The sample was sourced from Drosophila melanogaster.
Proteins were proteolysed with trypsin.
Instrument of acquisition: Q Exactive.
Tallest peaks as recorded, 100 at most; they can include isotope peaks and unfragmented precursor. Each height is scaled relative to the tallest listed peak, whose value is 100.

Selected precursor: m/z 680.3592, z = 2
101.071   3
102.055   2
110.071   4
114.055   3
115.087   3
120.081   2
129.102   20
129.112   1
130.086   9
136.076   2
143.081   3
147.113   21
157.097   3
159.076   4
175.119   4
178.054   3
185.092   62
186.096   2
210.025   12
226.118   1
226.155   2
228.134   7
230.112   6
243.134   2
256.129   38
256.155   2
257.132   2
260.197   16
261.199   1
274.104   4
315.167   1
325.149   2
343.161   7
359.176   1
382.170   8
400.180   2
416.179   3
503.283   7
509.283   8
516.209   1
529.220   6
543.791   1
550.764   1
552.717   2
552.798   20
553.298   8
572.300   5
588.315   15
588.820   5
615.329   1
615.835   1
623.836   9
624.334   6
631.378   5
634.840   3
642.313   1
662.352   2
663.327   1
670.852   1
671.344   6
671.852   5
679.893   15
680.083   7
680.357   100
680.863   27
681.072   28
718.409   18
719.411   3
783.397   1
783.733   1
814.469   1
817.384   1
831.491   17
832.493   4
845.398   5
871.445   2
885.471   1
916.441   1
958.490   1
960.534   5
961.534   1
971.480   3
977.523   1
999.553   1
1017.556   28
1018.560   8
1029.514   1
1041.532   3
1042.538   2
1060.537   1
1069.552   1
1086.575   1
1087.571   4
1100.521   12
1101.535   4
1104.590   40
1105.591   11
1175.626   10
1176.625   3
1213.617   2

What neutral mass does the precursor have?
Using (m/z − 1.00728) × 2, the mass is 1358.704 Da.

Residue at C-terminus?
K = lysine.

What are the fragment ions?
147.113 is y1, 260.197 is y2, 503.283 is y4, 631.378 is y5, 718.409 is y6, 831.491 is y7, 960.534 is y8, 1017.556 is y9, 509.283 is y9^2+, 1104.590 is y10, 552.798 is y10^2+, 1175.626 is y11, 588.315 is y11^2+, 623.836 is y12^2+, 114.055 is b1, 185.092 is b2, 256.129 is b3, 343.161 is b4, 400.180 is b5, 529.220 is b6, 642.313 is b7, 971.480 is b10, 1100.521 is b11, 550.764 is b11^2+, 1213.617 is b12, 129.102 is y1-H2O, 130.086 is y1-NH3, 814.469 is y7-NH3, 999.553 is y9-H2O, 1086.575 is y10-H2O, 1087.571 is y10-NH3, 543.791 is y10-H2O^2+, 325.149 is b4-H2O, 382.170 is b5-H2O, 157.097 is a2, 228.134 is a3, 315.167 is a4, 680.357 is p^2+, 115.087 is int. AA-CO, 143.081 is int. AA, 159.076 is int. AS, 230.112 is int. AAS, 243.134 is int. EL, 274.104 is int. SGE, 102.055 is Imm-E, 186.096 is b2 13C, 257.132 is b3 13C, 261.199 is y2 13C, 553.298 is y10^2+ 13C, 588.820 is y11^2+ 13C, 624.334 is y12^2+ 13C, 680.863 is p^2+ 13C, 719.411 is y6 13C, 832.493 is y7 13C, 961.534 is y8 13C, 1018.560 is y9 13C, 1105.591 is y10 13C, 1176.625 is y11 13C

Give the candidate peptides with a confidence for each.
1) [Acetyl]-AAASGELSKNELK	confident, 99%

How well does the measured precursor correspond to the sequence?
Theoretical m/z = 680.3594, thus error = -0.2 ppm.

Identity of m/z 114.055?
The ion at m/z 114.055 is b1, corresponding to the first residue (A), charge 1+.

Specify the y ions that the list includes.
y1, y2, y4, y5, y6, y7, y8, y9, y10, y11 and y12.